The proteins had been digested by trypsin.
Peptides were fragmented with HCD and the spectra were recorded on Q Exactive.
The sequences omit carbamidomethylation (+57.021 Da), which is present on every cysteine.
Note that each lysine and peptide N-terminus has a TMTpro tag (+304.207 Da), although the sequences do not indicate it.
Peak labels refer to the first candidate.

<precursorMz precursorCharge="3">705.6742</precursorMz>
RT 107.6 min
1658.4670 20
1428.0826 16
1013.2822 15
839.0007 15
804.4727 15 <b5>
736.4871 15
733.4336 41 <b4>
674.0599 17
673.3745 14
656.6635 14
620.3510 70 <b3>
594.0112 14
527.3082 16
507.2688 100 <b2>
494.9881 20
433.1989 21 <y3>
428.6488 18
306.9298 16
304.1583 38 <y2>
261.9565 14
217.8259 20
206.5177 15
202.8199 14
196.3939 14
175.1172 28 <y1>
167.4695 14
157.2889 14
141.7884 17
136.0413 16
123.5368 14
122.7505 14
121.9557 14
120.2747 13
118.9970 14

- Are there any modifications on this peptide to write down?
  Yes, it has phosphorylation on S8.

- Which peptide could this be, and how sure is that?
  SDLLANQS[Phospho]QEVLEER
Reliability: very high, 99%

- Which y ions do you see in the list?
  y1, y2 and y3.

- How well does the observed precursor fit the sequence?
  The error is -9.9 ppm relative to the theoretical m/z of 705.6812.

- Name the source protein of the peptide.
  Spermatogenesis-associated protein 19, mitochondrial (SPATA19, Q7Z5L4), residues 97 to 111.